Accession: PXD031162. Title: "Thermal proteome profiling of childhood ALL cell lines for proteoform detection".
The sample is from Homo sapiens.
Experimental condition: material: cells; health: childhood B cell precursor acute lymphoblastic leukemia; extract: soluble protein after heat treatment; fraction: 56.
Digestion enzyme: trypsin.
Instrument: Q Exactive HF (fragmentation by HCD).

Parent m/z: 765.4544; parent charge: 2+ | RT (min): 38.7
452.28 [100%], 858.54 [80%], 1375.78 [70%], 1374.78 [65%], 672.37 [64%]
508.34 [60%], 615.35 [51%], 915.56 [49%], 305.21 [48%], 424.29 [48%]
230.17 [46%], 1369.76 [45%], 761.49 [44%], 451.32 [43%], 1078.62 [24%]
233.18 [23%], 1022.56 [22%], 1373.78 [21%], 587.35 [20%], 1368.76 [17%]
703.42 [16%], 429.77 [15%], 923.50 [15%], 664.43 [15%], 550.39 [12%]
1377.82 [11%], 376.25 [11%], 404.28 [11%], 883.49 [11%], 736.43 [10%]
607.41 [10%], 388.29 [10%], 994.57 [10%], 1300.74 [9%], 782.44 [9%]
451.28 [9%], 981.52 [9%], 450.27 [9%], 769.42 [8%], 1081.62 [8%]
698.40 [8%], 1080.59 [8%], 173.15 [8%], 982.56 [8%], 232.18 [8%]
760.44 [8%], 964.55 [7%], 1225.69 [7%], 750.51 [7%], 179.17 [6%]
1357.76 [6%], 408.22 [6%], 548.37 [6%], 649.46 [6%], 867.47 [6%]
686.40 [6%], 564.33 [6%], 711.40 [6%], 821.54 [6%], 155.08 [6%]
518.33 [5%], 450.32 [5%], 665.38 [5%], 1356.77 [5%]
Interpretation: [TMTpro]-FYGPPGVGK[TMTpro]
Estimated confidence: very strong, 99%
Modified residues: a TMTpro tag on the N-terminus and a TMTpro tag on K9 | Chemical formula: C61[13C]14H114N12[15N]4O17 | Monoisotopic mass: 1528.8899 Da | Mass error: +2.8 ppm | Bond coverage: 8 of 8 | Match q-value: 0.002 | Protein match: Lon protease homolog, mitochondrial (LONP1, P36776) | Position in protein: 521-529 | Protein's organism: Homo sapiens | Peptide ends: one end was not made by the enzyme | Order not shown by the fragments: none
Fragment assignments:
451.32  y1
508.34  y2
607.41  y3
664.43  y4
761.49  y5
858.54  y6
429.77  y6++
915.56  y7
1078.62  y8
452.28  b1
615.35  b2
672.37  b3
769.42  b4
923.50  b6
1022.56  b7
424.29  a1
587.35  a2
994.57  a7
155.08  internal GP
408.22  internal PPGVG
305.21  whole tag